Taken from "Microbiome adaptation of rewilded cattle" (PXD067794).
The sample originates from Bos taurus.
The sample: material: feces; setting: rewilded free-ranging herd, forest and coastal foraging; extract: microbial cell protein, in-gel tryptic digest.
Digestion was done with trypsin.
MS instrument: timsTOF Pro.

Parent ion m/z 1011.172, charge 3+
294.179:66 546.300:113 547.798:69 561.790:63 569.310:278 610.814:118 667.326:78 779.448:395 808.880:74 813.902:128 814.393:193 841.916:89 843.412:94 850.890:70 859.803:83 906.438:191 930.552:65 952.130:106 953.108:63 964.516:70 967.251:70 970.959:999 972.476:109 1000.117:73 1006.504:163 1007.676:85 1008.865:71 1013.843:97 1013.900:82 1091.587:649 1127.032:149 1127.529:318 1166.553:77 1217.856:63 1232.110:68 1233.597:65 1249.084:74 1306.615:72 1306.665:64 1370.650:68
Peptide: FSGPLKPM[+15.9949]EFSIFEGQEPSQPIFQFK (60%) / none of these (40%)
Identified fragments: 294.18 y2 +FK | 569.31 y4 +FQ | 779.45 y6 +PI | 1091.59 y9 +PSQ | 546.30 y9^2 | 610.81 y10^2 +E | 813.90 b14^2 | 906.44 b16^2 +GQ | 970.96 b17^2 +E | 1127.03 b20^2 +PSQ | 1232.11 b22^2 +PI | 1006.50 y17-NH3^2 | 667.33 b12-NH3^2 | 1166.55 b21-H2O^2 | 1127.53 b20^2 isotope